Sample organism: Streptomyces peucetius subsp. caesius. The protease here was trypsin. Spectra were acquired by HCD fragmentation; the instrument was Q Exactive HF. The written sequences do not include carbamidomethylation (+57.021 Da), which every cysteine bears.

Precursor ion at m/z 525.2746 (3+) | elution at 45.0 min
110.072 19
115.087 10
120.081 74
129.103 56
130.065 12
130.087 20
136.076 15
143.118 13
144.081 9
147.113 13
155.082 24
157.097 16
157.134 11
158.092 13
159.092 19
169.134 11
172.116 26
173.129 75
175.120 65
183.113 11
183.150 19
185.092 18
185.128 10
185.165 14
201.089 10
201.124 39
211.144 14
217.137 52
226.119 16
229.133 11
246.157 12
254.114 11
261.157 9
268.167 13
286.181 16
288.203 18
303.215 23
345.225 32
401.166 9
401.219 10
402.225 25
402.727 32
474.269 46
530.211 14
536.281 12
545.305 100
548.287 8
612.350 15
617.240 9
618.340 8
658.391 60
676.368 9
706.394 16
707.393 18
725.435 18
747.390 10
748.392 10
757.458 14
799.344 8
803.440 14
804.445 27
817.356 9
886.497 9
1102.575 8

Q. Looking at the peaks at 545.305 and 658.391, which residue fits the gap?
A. The separation is 113.086, consistent with leucine or isoleucine (L/I) at residue mass 113.084.

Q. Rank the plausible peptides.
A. TVSPSSEEVLAEVAR 99%

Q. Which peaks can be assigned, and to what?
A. 175.120 y1 +R | 246.157 y2 +A | 345.225 y3 +V | 474.269 y4 +E | 545.305 y5 +A | 658.391 y6 +L | 757.458 y7 +V | 886.497 y8 +E | 1102.575 y10 +SE | 201.124 b2 +TV | 817.356 b8 | 158.092 y1-NH3 | 229.133 y2-NH3 | 183.113 b2-H2O | 799.344 b8-H2O | 173.129 a2 | 401.166 internal PSSE | 530.211 internal PSSEE

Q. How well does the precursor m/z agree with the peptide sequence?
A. The theoretical value, m/z 525.2738, yields a relative error of +1.6 ppm.